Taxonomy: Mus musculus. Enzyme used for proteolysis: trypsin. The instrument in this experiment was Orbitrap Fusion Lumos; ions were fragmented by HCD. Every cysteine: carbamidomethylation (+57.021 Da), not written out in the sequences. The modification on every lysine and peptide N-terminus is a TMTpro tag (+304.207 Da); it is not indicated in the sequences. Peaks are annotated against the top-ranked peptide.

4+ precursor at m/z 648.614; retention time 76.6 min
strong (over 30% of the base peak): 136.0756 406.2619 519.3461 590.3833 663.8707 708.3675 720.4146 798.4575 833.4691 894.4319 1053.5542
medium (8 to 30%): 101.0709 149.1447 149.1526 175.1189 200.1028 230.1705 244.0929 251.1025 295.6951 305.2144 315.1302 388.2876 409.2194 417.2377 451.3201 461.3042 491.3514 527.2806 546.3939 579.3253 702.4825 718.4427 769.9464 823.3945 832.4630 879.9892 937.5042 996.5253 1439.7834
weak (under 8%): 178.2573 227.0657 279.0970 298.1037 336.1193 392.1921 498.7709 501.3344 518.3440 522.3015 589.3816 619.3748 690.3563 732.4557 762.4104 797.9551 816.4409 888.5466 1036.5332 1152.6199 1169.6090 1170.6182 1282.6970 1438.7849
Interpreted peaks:
- 175.1189: y1 +R
- 409.2194: y3 +SF
- 522.3015: y4 +I
- 579.3253: y5 +G
- 708.3675: y6 +E
- 823.3945: y7 +D
- 894.4319: y8 +A
- 663.8707: y9++ +K
- 720.4146: y10++ +L
- 769.9464: y11++ +V
- 798.4575: y12++ +G
- 879.9892: y13++ +Y
- 937.5042: y14++ +D
- 406.2619: b1 +T
- 519.3461: b2 +I
- 590.3833: b3 +A
- 718.4427: b4 +Q
- 833.4691: b5 +D
- 996.5253: b6 +Y
- 1053.5542: b7 +G
- 1152.6199: b8 +V
- 392.1921: y3-NH3
- 690.3563: y6-H2O
- 501.3344: b2-H2O
- 816.4409: b5-NH3
- 1036.5332: b7-NH3
- 491.3514: a2
- 200.1028: int. AQ
- 244.0929: int. QD
- 251.1025: int. DY-CO
- 279.0970: int. DY
- 315.1302: int. AQD
- 336.1193: int. DYG
- 546.3939: int. LK
- 619.3748: int. KAD
- 702.4825: int. GVLK
- 732.4557: int. LKAD
- 101.0709: immonium Q
- 136.0756: immonium Y
- 305.2144: intact tag
Best match: TIAQDYGVLKADEGISFR - 99%
Elemental formula: C104[13C]14H189N25[15N]4O35; Theoretical neutral mass: 2590.4252 Da; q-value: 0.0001; Source protein: Peroxiredoxin-1 (Prdx1, P35700); Protein's organism: Mus musculus; Measured neutral mass: 2590.427 Da; Order not shown by the fragments: S16-F17